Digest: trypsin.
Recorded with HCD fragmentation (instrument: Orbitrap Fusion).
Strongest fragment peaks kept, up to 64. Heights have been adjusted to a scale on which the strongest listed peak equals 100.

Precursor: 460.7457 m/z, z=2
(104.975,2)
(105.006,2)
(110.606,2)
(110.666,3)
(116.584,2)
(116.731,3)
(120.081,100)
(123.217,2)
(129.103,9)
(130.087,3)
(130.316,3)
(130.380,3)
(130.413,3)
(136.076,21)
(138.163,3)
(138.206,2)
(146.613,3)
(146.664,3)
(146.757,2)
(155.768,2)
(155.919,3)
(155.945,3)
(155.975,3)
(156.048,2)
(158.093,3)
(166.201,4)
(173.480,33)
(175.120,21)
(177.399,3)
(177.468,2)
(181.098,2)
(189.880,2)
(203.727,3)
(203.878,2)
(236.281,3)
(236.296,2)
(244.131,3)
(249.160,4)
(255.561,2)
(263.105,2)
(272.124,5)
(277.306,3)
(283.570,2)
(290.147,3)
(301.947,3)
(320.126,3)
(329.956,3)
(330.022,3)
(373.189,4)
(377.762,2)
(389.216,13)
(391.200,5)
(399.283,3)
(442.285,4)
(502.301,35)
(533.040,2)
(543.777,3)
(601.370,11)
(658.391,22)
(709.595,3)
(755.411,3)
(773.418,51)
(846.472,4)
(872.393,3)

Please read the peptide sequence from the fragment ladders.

The precursor ion at m/z 460.7457 carries charge 2+, so its neutral mass is 919.477 Da.

y fragments, read from the C-terminus, starting with one water and one proton (19.018):
y1 175.120: +156.102 = R
y2 290.147: +115.027 = D
y3 389.216: +99.069 = V
y4 502.301: +113.085 = L/I
y5 601.370: +99.069 = V
y6 658.391: +57.021 = G
y7 773.418: +115.027 = D
Mass difference, last y ion to MH+: 147.07 = F

b ions read from the N-terminal end; the starting point is a proton (1.007):
b2 263.105: +262.098 = possibly D + F, or M + M (order not shown)
b3 320.126: +57.021 = G

So the match is FDGVIVDR, and its mass works out to 919.476 Da. The steps do not tell L from I, so the letters chosen there are not shown by the ladders.

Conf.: 99%
Marked peaks: imm F (120.08) | y1-NH3 (158.09) | y1 (175.12) | b2 (263.11) | int DGV (272.12) | y2 (290.15) | b3 (320.13) | y3 (389.22) | y4 (502.30) | y5 (601.37) | y6 (658.39) | y7-H2O (755.41) | y7 (773.42)